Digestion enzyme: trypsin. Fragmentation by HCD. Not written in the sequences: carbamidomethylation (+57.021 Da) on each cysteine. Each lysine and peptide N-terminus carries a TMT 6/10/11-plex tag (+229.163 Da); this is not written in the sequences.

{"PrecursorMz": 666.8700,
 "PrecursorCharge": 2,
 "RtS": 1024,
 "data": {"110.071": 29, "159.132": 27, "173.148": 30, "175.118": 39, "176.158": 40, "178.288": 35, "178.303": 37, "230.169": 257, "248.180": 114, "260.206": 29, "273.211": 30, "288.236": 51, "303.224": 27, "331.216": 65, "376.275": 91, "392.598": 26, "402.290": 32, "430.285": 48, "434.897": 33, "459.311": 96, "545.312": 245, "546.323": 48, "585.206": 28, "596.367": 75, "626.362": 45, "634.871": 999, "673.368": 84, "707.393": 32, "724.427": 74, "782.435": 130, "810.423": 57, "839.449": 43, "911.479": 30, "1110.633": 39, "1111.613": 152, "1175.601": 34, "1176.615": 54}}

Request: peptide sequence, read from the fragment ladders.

The 2+ precursor ion, m/z 666.8700, has neutral mass 1331.725 Da.

b-ion series, N-terminus onward, starting at 1.007 (a proton):
b1 331.216: +330.209 = T with the terminal +229.16
b2 430.285: +99.069 = V
b3 545.312: +115.027 = D
b4 673.368: +128.056 = Q
b5 810.423: +137.055 = H
The last b ion falls 504.30 short of MH+ minus water, which corresponds to a mass that would fit K(+229.16) + M(+15.99)

Sequence with mass gaps: TVDQH[504.30 Da].

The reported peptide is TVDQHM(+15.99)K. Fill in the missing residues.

504.30 = M(+15.99)K(+229.16) (calculated 504.293)
Peptide mass: 1331.727 Da (calculated).

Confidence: confident, 99%
Marked peaks: imm(H) 110.071 | whole tag 230.169 | a1 303.224 | b1 331.216 | y1 376.275 | a2 402.290 | b2 430.285 | y2-64 459.311 | b3 545.312 | y3-64 596.367 | precursor-64(2+) 634.871 | b4 673.368 | y4-64 724.427 | a5 782.435 | b5 810.423 | y5-64 839.449